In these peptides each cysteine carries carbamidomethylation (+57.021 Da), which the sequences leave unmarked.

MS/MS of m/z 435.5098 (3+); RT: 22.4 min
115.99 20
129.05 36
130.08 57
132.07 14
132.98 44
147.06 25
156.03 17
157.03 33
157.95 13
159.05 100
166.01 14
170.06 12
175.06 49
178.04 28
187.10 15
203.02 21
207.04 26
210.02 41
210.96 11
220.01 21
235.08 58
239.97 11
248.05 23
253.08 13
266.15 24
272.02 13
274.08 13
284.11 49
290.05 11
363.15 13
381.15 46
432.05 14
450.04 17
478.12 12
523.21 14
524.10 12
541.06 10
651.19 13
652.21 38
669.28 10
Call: CSSDWQCPHK
Est. probability: 0.99
Alternatives: none
Mods: only the fixed ones
Explained intensity: 50%
Bonds covered: 7 of 9
Observed mass: 1303.508 Da
Peak identities: [(129.05, "y1-H2O"), (130.08, "y1-NH3"), (132.98, "a1"), (147.06, "y1"), (159.05, "imm W"), (220.01, "a2"), (248.05, "b2"), (266.15, "y2-H2O"), (284.11, "y2"), (363.15, "y3-H2O"), (381.15, "y3"), (432.05, "b4-H2O"), (450.04, "b4"), (523.21, "y4-H2O"), (541.06, "y4"), (669.28, "y5")]

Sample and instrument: Enzyme: trypsin. Fragmented by HCD. Fragment tolerance: 0.5 m/z.